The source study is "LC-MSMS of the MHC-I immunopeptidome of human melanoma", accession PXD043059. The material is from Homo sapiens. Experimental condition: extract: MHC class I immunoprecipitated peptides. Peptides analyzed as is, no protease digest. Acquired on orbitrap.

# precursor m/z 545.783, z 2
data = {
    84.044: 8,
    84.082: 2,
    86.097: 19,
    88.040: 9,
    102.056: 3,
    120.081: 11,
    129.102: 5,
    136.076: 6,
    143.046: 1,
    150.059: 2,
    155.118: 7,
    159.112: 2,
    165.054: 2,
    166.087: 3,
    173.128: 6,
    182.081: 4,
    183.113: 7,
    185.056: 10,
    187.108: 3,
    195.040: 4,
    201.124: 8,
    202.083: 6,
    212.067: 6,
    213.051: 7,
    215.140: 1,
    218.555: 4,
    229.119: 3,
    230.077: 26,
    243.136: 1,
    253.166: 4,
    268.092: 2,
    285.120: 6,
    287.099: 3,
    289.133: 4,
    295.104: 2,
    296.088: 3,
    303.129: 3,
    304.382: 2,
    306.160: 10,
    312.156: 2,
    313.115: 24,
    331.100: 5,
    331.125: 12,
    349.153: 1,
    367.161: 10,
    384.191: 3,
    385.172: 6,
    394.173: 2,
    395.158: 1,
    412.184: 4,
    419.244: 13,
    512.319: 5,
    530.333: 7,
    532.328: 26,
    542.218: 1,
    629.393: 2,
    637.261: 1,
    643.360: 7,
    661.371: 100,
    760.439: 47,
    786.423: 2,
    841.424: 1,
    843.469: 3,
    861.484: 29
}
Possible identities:
1) DNTVELLRM, 0.99
Formula: C45H79N13O16S | Calculated monoisotopic mass: 1089.5488 Da | Share of listed intensity explained: 76% | Backbone bonds with an ion: 7 of 8 | From protein: N-acetylaspartate synthetase (NAT8L, Q8N9F0) | Protein positions: 205-213
Assignments: 150.06: y1+ | 306.16: y2+ | 419.24: y3+ | 532.33: y4+ | 661.37: y5+ | 760.44: y6+ | 861.48: y7+ | 230.08: b2+ | 331.13: b3+ | 289.13: y2-NH3+ | 643.36: y5-H2O+ | 843.47: y7-H2O+ | 212.07: b2-H2O+ | 213.05: b2-NH3+ | 313.12: b3-H2O+ | 412.18: b4-H2O+ | 88.04: a1+ | 202.08: a2+ | 303.13: a3+ | 173.13: internal TV-CO | 183.11: internal TV-H2O | 201.12: internal TV | 215.14: internal EL-CO | 229.12: internal VE | 243.14: internal EL | 512.32: internal ELLR | 84.04: Imm-E-H2O | 86.10: Imm-L/I | 102.06: Imm-E